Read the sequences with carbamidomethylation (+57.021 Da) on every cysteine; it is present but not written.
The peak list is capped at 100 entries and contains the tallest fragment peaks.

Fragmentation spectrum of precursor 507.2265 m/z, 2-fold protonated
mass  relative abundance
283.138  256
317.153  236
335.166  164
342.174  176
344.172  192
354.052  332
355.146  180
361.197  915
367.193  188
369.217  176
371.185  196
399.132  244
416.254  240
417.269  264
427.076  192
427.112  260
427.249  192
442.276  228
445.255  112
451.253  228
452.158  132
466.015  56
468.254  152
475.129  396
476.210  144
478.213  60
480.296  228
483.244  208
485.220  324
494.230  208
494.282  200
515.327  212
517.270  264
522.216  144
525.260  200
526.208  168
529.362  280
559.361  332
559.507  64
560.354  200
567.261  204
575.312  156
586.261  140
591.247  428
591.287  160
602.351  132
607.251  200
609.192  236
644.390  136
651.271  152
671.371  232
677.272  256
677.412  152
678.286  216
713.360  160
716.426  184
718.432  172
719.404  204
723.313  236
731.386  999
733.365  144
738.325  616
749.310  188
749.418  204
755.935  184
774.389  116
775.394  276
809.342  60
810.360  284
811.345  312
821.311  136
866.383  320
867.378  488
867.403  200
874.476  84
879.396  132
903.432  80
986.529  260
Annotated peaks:
361.197 → y2 +WR
591.247 → y4 +DD
738.325 → y5 +F
809.342 → y6 +A
866.383 → y7 +G
344.172 → y2-NH3
821.311 → b7-H2O
Suggested sequence: FGAFDDWR
ID confidence: 99%
Competing matches: -
Backbone bonds with an ion: 5 of 7; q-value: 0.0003; From protein: Immunity protein 8 of polymorphic toxin system (CCNA_01244, A0A0H3C626); Position in protein: 97-104; Order taken from the database: W7-R8

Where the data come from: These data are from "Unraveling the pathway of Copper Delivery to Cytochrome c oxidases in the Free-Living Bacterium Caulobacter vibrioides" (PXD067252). The origin of the sample is Caulobacter vibrioides NA1000. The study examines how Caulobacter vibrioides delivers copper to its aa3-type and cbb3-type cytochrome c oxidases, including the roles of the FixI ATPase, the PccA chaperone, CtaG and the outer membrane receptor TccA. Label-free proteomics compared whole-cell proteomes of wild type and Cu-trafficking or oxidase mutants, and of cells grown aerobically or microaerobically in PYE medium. Proteolysis: trypsin. Which instrument? timsTOF Pro.